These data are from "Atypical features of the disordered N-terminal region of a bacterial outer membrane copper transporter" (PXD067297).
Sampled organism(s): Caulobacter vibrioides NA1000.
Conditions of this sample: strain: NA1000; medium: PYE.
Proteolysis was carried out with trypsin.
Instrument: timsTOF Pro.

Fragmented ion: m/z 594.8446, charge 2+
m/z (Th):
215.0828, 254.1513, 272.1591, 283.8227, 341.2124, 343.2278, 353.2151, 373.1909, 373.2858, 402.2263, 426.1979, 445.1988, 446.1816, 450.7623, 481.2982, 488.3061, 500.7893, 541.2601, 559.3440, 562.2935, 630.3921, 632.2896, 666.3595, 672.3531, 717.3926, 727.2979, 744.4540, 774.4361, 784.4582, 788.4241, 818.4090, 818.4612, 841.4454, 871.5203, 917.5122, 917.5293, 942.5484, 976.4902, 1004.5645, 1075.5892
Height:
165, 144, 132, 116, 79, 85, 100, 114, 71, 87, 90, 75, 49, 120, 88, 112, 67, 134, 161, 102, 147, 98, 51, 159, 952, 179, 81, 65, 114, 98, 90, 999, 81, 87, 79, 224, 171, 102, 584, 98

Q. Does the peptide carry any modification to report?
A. Negative.

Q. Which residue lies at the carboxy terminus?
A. Lysine, i.e. K.

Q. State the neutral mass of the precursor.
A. 1187.675 Da. Working: subtract the proton mass 1.00728 from the m/z, then multiply by 2.

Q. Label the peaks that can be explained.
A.
373.2858  y3
488.3061  y4
559.3440  y5
630.3921  y6
818.4612  y8
917.5293  y9
1004.5645  y10
1075.5892  y11
272.1591  b3
450.7623  y9-NH3++
254.1513  b3-H2O
353.2151  b4-H2O

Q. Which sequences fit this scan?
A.
1. LASVTSAADILK: 99%